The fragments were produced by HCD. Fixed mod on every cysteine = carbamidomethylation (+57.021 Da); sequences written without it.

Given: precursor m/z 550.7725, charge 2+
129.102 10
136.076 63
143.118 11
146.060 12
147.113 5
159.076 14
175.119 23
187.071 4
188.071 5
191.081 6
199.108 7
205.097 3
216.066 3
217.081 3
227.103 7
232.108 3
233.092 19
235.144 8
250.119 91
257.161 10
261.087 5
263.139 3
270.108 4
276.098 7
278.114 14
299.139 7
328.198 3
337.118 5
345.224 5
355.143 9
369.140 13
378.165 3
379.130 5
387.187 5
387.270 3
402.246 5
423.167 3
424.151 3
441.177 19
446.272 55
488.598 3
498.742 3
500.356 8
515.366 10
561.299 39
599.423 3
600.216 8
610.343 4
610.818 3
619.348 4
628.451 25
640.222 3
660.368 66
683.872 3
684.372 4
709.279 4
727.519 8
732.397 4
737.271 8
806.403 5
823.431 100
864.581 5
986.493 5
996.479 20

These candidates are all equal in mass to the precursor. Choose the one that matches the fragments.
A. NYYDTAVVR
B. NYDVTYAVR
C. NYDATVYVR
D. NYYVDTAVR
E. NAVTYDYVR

Result: D, NYYVDTAVR. Matched b and y ions stand at 6 for A, 5 for B, 4 for C, 9 for D and 2 for E.

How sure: confident, 99%
Peak identities: 823.431: y7; 250.119: a2; 660.368: y6; 136.076: Imm-Y; 446.272: y4; 561.299: y5; 175.119: y1; 441.177: b3; 278.114: b2; 257.161: y2-NH3; 235.144: internal YV-CO; 806.403: y7-NH3; 345.224: y3; 986.493: y8; 387.187: internal VDTA; 261.087: b2-NH3; 263.139: internal YV; 424.151: b3-NH3; 423.167: b3-H2O; 328.198: y3-NH3; 378.165: internal YVD; 217.081: internal DT